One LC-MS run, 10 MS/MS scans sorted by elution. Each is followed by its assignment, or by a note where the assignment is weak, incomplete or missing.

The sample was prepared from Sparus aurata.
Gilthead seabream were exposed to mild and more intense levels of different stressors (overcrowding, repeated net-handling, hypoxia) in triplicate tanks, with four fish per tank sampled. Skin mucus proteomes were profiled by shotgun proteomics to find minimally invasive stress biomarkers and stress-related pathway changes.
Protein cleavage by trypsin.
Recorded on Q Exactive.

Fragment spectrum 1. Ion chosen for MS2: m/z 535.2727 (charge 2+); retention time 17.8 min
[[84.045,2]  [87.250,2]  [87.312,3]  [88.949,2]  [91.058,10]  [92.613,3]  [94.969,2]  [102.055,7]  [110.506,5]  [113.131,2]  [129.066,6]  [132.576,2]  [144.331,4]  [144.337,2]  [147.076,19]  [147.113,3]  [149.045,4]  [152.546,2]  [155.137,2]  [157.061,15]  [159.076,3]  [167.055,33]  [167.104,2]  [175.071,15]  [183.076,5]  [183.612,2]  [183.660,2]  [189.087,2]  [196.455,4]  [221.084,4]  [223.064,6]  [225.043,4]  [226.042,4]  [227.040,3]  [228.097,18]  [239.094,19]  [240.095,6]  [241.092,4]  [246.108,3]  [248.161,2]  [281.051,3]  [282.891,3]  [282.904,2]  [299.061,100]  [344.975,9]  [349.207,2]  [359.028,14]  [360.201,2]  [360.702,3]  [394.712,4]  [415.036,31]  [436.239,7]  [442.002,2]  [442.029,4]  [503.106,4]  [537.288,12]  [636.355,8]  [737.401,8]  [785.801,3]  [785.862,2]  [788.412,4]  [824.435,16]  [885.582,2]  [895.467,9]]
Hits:
1. SSASTVTSTTK (0.99)
Explained peaks:
m/z 147.11: y1
m/z 248.16: y2
m/z 349.21: y3
m/z 436.24: y4
m/z 537.29: y5
m/z 636.36: y6
m/z 737.40: y7
m/z 824.44: y8
m/z 895.47: y9
m/z 175.07: b2
m/z 246.11: b3
m/z 360.20: y7-18^2+
m/z 157.06: b2-18
m/z 228.10: b3-18
m/z 147.08: a2

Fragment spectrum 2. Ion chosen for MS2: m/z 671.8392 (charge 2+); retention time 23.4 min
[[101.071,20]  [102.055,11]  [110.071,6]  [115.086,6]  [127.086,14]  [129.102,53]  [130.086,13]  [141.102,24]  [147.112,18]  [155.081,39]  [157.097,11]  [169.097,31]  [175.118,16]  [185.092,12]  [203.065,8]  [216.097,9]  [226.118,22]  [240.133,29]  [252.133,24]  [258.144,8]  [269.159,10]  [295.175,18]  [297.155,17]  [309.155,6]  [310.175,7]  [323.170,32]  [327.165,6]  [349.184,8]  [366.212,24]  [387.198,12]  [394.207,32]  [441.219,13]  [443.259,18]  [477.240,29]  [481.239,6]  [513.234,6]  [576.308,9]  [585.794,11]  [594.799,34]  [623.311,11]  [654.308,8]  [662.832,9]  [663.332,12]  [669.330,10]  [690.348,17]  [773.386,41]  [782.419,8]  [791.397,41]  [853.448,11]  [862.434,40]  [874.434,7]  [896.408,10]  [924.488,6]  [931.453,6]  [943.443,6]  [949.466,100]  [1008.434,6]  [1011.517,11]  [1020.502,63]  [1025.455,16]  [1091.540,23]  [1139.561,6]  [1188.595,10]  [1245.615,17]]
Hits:
1. TTQSAAIIDHER via the M+1 peak (0.90)
Explained peaks:
m/z 175.12: y1
m/z 441.22: y3
m/z 669.33: y5
m/z 782.42: y6
m/z 853.45: y7
m/z 924.49: y8
m/z 1011.52: y9
m/z 185.09: b2-18
m/z 1020.50: b10-18
m/z 662.83: p-17^2+
m/z 101.07: Q immonium
m/z 102.06: E immonium
m/z 110.07: H immonium
m/z 663.33: p-17^2+ iso1

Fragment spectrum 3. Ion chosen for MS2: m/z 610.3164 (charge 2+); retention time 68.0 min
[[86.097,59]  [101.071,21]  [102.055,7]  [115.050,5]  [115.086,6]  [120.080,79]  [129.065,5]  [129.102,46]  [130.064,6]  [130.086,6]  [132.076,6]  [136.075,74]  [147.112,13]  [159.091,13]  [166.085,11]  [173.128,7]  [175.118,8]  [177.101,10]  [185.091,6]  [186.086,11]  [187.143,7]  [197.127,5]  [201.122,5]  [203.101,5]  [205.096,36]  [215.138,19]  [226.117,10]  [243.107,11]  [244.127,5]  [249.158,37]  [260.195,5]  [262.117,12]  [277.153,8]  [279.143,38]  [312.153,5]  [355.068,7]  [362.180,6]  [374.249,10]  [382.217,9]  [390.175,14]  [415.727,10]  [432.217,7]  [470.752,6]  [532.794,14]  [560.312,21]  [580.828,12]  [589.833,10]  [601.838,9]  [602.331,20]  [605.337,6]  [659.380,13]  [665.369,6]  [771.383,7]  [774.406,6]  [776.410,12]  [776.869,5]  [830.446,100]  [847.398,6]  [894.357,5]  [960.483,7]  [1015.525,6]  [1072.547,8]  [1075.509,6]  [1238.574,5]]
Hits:
1. FGGQPQRPSVF (0.99)
Explained peaks:
m/z 166.09: y1
m/z 605.34: y5
m/z 830.45: y7
m/z 415.73: y7^2+
m/z 1015.53: y9
m/z 1072.55: y10
m/z 205.10: b2
m/z 262.12: b3
m/z 390.18: b4
m/z 771.38: b7
m/z 470.75: y8-18^2+
m/z 177.10: a2
m/z 362.18: a4
m/z 243.11: GGQ internal
m/z 382.22: PQR internal
m/z 665.37: PQRPSV internal
m/z 101.07: Q immonium
m/z 120.08: F immonium

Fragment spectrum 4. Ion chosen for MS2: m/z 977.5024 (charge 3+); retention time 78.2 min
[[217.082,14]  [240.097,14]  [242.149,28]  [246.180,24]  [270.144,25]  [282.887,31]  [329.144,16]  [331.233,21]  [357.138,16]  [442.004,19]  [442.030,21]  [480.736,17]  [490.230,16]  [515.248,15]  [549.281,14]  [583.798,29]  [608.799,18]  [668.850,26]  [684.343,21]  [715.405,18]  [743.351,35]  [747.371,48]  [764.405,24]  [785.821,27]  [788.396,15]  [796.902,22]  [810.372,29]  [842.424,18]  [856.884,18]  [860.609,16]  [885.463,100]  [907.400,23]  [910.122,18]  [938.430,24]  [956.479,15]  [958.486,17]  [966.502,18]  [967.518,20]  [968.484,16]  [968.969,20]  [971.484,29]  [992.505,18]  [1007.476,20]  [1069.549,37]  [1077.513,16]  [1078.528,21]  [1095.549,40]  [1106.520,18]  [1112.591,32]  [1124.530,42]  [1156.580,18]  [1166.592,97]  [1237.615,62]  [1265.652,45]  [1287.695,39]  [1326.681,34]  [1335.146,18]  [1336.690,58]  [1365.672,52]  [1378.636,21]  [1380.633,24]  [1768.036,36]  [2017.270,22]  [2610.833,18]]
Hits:
1. LSSAQADHQSVLQQVAVAENHQQQALK via the M+2 peak (0.99)
Explained peaks:
m/z 331.23: y3
m/z 715.41: y6
m/z 966.50: y8
m/z 1095.55: y9
m/z 1166.59: y10
m/z 583.80: y10^2+
m/z 1265.65: y11
m/z 1336.69: y12
m/z 668.85: y12^2+
m/z 910.12: y25^3+
m/z 810.37: b8
m/z 938.43: b9
m/z 1124.53: b11
m/z 1237.62: b12
m/z 1365.67: b13
m/z 747.37: b14^2+
m/z 796.90: b15^2+
m/z 1335.15: b25^2+
m/z 1078.53: y9-17
m/z 270.14: b3-18
m/z 1106.52: b11-18
m/z 788.40: b15-17^2+
m/z 242.15: LQ internal

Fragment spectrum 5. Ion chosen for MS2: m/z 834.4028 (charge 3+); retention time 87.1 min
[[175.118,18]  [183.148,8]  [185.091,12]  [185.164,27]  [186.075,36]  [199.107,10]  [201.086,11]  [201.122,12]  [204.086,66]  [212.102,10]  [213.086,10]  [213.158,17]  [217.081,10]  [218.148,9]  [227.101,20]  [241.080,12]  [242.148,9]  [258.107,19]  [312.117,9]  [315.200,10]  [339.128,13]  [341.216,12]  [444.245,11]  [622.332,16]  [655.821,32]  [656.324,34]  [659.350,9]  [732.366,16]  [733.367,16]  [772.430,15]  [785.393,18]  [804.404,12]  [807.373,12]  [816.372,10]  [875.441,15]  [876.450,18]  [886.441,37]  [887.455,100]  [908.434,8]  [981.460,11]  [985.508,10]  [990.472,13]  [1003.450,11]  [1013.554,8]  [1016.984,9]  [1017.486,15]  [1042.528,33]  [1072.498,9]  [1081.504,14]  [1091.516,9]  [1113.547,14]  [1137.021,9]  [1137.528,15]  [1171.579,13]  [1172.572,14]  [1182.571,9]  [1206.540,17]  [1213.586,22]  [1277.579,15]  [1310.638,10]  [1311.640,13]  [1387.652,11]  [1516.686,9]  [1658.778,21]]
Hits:
1. RPELYLDPESEEGVTYTSMKR via the M+1 peak (0.99)
Explained peaks:
m/z 175.12: y1
m/z 622.33: y5
m/z 785.39: y6
m/z 886.44: y7
m/z 985.51: y8
m/z 1042.53: y9
m/z 1171.58: y10
m/z 1387.65: y12
m/z 1516.69: y13
m/z 807.37: y14^2+
m/z 659.35: b5
m/z 772.43: b6
m/z 887.46: b7
m/z 1113.55: b9
m/z 1182.57: b10-18
m/z 981.46: b17-18^2+
m/z 1172.57: y10 iso1

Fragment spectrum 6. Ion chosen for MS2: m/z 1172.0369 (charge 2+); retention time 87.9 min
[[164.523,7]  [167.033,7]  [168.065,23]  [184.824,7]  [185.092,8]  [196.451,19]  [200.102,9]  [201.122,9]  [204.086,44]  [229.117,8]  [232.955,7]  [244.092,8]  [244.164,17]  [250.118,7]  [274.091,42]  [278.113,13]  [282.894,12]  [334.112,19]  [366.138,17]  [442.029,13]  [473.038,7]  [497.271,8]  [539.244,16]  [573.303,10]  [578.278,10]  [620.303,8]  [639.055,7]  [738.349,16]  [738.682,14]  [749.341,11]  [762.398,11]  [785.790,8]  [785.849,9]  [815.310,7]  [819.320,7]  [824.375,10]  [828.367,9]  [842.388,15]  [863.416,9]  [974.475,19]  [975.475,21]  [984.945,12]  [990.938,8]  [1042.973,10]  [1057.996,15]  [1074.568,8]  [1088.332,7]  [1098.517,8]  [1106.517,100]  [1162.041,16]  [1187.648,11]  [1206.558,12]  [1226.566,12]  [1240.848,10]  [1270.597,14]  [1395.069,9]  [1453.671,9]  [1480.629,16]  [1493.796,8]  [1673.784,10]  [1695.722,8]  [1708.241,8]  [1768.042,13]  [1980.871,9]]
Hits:
1. NYDKVEIC(+57.02)NMTPDALTDNTK via the M+1 peak (0.99)
Explained peaks:
m/z 578.28: y5
m/z 762.40: y7
m/z 974.48: y9
m/z 1206.56: y11
m/z 1480.63: y13
m/z 975.48: y17^2+
m/z 278.11: b2
m/z 620.30: b5
m/z 749.34: b6
m/z 1980.87: b17
m/z 990.94: b17^2+
m/z 250.12: a2

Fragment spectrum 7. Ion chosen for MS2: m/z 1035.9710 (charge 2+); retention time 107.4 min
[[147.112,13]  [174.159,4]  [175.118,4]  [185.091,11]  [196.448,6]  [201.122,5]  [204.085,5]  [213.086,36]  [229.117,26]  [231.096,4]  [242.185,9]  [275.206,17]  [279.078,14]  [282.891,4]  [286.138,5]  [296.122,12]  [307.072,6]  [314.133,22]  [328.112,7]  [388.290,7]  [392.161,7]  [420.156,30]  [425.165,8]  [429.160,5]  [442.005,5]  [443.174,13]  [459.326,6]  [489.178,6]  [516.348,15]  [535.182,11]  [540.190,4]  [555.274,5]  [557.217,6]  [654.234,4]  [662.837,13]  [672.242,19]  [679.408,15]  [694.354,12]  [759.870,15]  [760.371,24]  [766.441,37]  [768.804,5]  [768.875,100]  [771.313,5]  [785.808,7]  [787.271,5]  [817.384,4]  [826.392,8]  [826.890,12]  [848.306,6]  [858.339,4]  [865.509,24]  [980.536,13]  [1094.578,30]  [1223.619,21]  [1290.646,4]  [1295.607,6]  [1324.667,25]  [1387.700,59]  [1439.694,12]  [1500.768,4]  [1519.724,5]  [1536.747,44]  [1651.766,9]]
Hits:
1. C(+39.99)YLDPDTENDVSYGALKK (0.75)
2. something else (0.25)
Explained peaks:
m/z 147.11: y1
m/z 275.21: y2
m/z 388.29: y3
m/z 459.33: y4
m/z 516.35: y5
m/z 679.41: y6
m/z 766.44: y7
m/z 865.51: y8
m/z 980.54: y9
m/z 1094.58: y10
m/z 1223.62: y11
m/z 1324.67: y12
m/z 662.84: y12^2+
m/z 1439.69: y13
m/z 1536.75: y14
m/z 768.88: y14^2+
m/z 1651.77: y15
m/z 826.39: y15^2+
m/z 307.07: b2
m/z 420.16: b3
m/z 535.18: b4
m/z 848.31: b7
m/z 1519.72: y14-17
m/z 759.87: y14-18^2+
m/z 817.38: y15-18^2+
m/z 279.08: a2
m/z 392.16: a3
m/z 185.09: DP-28 internal
m/z 201.12: LD-28 internal
m/z 213.09: DP internal
m/z 229.12: LD internal
m/z 231.10: TE internal
m/z 242.19: LK internal
m/z 296.12: PDT-18 internal
m/z 314.13: PDT internal
m/z 328.11: DPD internal
m/z 429.16: DPDT internal
m/z 443.17: PDTE internal
m/z 557.22: PDTEN internal
m/z 672.24: PDTEND internal
m/z 760.37: y14-18^2+ iso1
m/z 826.89: y15^2+ iso1

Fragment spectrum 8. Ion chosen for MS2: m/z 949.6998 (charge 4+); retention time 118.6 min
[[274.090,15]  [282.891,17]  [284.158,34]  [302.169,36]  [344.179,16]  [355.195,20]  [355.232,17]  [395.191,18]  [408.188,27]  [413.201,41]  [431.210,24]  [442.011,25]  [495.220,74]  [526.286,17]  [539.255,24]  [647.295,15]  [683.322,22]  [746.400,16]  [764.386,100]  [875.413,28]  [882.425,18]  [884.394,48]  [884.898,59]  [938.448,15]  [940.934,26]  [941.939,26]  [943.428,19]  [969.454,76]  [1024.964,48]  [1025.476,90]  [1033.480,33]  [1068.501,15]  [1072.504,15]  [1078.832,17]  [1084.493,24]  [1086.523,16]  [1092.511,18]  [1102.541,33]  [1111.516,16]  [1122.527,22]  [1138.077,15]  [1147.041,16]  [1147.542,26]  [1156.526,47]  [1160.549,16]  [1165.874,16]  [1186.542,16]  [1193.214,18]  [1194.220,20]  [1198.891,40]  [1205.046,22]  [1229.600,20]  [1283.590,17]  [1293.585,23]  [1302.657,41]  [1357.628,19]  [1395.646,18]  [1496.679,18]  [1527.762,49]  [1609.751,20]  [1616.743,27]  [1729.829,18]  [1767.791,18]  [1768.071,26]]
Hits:
1. SITELGGSSHLFGTDGGIQGLGGSATTHMSTQTISC(+57.02)TK via the M+1 peak (0.80)
2. SITELGGSSHLFGTDGGIQ(+0.98)GLGGSATTHMSTQTISC(+57.02)TK (0.05)
Either deamidation, or the instrument picked a heavier isotope.
Explained peaks (first sequence):
m/z 408.19: y3
m/z 495.22: y4
m/z 938.45: y8
m/z 1025.48: y9
m/z 1156.53: y10
m/z 1293.59: y11
m/z 647.30: y11^2+
m/z 1767.79: y17
m/z 884.39: y17^2+
m/z 940.93: y18^2+
m/z 1033.48: y20^2+
m/z 1147.04: y23^2+
m/z 1283.59: y26^2+
m/z 1084.49: y33^3+
m/z 1198.89: y36^3+
m/z 302.17: b3
m/z 431.21: b4
m/z 969.45: b10
m/z 1229.60: b12
m/z 1616.74: b17
m/z 1729.83: b18
m/z 1024.96: y20-17^2+
m/z 284.16: b3-18
m/z 413.20: b4-18
m/z 526.29: b5-18
m/z 344.18: ITE internal
m/z 884.90: y17^2+ iso1
m/z 1147.54: y23^2+ iso1

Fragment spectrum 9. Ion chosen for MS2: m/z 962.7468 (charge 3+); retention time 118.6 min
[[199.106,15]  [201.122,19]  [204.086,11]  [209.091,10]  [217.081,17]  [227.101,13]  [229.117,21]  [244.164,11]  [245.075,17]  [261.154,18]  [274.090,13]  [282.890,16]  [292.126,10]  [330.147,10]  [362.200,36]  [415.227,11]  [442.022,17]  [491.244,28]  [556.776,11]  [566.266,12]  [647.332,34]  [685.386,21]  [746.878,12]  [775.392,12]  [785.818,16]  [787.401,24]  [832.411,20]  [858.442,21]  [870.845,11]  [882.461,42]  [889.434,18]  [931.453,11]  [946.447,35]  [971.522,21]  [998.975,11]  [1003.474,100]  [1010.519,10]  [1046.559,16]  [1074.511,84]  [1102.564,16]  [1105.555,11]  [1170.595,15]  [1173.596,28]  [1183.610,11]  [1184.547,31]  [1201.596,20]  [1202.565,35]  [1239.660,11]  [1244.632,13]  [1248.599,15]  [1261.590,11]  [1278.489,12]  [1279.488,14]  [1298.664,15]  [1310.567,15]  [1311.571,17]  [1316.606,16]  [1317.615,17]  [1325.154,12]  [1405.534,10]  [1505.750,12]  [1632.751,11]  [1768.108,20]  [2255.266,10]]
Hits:
1. WQHDMFDNGFSGFNGAAGGGGGAGVETGGK via the M+1 peak (0.70)
2. WQHDMFDNGFSGFN(+0.98)GAAGGGGGAGVETGGK (0.10)
3. WQHDMFDN(+0.98)GFSGFNGAAGGGGGAGVETGGK (0.05)
Explained peaks (first sequence):
m/z 261.15: y3
m/z 362.20: y4
m/z 491.24: y5
m/z 647.33: y7
m/z 775.39: y9
m/z 832.41: y10
m/z 889.43: y11
m/z 946.45: y12
m/z 1003.47: y13
m/z 1074.51: y14
m/z 1202.57: y16
m/z 1316.61: y17
m/z 1278.49: b10
m/z 870.85: b15^2+
m/z 1184.55: y16-18
m/z 1405.53: b12-17
m/z 201.12: VE-28 internal
m/z 229.12: VE internal
m/z 292.13: GFS internal
m/z 1279.49: b10 iso1
m/z 1317.62: y17 iso1

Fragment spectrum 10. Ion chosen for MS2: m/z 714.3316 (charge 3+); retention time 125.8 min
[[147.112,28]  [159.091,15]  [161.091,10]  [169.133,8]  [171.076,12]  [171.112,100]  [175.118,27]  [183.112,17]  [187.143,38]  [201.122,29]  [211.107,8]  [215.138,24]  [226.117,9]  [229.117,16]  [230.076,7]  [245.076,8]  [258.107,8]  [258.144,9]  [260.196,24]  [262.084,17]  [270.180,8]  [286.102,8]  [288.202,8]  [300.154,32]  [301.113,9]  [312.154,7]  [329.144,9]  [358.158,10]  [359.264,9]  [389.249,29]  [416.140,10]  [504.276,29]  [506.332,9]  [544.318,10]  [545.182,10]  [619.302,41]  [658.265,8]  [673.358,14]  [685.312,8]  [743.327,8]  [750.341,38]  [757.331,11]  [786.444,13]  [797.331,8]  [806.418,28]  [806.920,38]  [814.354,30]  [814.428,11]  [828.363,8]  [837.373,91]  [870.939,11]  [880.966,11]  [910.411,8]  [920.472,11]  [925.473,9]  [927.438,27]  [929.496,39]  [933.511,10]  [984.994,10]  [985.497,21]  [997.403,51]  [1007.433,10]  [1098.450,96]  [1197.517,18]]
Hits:
1. AVVNDADELVTC(+57.02)SM(+15.99)DDTLR via the M+1 peak (0.90)
Explained peaks:
m/z 175.12: y1
m/z 288.20: y2
m/z 389.25: y3
m/z 504.28: y4
m/z 619.30: y5
m/z 171.11: b2
m/z 270.18: b3
m/z 685.31: b7
m/z 814.35: b8
m/z 927.44: b9
m/z 797.33: b8-17
m/z 910.41: b9-17
m/z 301.11: NDA internal
m/z 329.14: VND internal
m/z 358.16: DEL internal
m/z 416.14: NDAD internal